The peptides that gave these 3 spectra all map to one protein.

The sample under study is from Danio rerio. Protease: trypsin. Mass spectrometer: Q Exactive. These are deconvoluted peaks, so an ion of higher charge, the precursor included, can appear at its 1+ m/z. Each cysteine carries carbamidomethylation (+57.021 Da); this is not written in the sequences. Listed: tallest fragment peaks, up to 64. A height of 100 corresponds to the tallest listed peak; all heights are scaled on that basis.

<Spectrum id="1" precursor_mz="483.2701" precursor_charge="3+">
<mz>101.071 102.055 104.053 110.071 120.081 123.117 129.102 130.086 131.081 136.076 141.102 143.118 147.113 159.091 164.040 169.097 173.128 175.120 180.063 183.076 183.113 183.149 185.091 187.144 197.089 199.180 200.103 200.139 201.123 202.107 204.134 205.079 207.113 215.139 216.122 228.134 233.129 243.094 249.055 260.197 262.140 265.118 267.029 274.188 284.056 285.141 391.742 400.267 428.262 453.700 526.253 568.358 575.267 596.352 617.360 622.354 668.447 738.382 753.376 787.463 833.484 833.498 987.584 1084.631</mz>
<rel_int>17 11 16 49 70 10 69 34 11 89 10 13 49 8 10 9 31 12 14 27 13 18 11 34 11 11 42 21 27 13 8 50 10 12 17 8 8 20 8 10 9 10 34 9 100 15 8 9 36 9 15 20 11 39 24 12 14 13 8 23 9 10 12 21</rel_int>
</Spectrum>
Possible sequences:
1. RTGLPAVNIYTDK - 0.99
Marked peaks: {"129.102": "y1-H2O", "130.086": "y1-NH3", "136.076": "immonium Y", "147.113": "y1", "262.140": "y2", "400.267": "a4", "428.262": "b4", "526.253": "y4", "568.358": "a6", "596.352": "b6", "753.376": "y6"}

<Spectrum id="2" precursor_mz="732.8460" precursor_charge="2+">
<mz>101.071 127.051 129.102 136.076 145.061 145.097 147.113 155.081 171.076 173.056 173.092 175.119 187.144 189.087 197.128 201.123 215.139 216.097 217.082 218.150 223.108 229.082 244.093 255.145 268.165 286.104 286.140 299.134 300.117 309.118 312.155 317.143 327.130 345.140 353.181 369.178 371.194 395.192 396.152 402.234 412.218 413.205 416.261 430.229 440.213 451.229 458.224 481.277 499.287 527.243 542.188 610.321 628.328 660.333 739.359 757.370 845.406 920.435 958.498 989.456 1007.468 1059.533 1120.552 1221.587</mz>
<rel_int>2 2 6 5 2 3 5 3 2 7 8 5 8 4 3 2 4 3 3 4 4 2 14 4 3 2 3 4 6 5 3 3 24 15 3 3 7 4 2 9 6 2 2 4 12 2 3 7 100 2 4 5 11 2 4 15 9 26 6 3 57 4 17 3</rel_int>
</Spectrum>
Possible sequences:
1. GDATLSYEEPPSAK - 0.99
Marked peaks: {"129.102": "y1-H2O", "136.076": "immonium Y", "145.061": "a2", "145.097": "AT-CO internal", "147.113": "y1", "155.081": "AT-H2O internal", "173.056": "b2", "173.092": "AT internal", "187.144": "TL-CO internal", "197.128": "TL-H2O internal", "201.123": "y2-NH3", "215.139": "TL internal", "216.097": "a3", "218.150": "y2", "244.093": "b3", "317.143": "a4", "327.130": "b4-H2O", "345.140": "b4", "353.181": "PPSA internal", "402.234": "y4", "430.229": "a5", "440.213": "b5-H2O", "458.224": "b5", "481.277": "y5-H2O", "499.287": "y5", "527.243": "b6-H2O", "610.321": "y6-H2O", "628.328": "y6", "739.359": "y7-H2O", "757.370": "y7", "920.435": "y8", "989.456": "y9-H2O", "1007.468": "y9", "1120.552": "y10"}

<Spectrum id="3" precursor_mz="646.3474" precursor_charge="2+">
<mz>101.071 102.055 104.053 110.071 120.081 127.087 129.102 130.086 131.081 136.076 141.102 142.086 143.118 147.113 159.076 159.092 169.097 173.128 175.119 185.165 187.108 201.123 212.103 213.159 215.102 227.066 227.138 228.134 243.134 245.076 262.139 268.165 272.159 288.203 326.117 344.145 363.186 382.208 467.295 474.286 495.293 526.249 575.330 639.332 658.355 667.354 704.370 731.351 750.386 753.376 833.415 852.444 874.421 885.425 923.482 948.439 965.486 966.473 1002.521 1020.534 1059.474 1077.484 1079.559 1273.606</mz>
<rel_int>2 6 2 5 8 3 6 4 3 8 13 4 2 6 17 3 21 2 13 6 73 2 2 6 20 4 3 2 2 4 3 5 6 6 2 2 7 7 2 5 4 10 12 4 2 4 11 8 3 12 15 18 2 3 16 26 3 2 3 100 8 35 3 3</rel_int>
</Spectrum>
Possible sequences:
1. TGLPAVNIYTDK - 0.99
Marked peaks: {"129.102": "y1-H2O", "130.086": "y1-NH3", "131.081": "a2", "136.076": "immonium Y", "147.113": "y1", "159.076": "b2", "262.139": "y2", "268.165": "GLP internal", "272.159": "b3", "363.186": "y3", "382.208": "PAVN internal", "495.293": "PAVNI internal", "526.249": "y4", "639.332": "y5", "658.355": "PAVNIY internal", "753.376": "y6", "852.444": "y7", "923.482": "y8", "1002.521": "y9-H2O", "1020.534": "y9"}

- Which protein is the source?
  EWS RNA-binding protein 1a (ewsr1a, A0A0B4J1A5).

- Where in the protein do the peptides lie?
  RTGLPAVNIYTDK (377-389), TGLPAVNIYTDK (378-389), GDATLSYEEPPSAK (396-409).

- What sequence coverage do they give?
  Covered: 27 of 626 residues = 4%.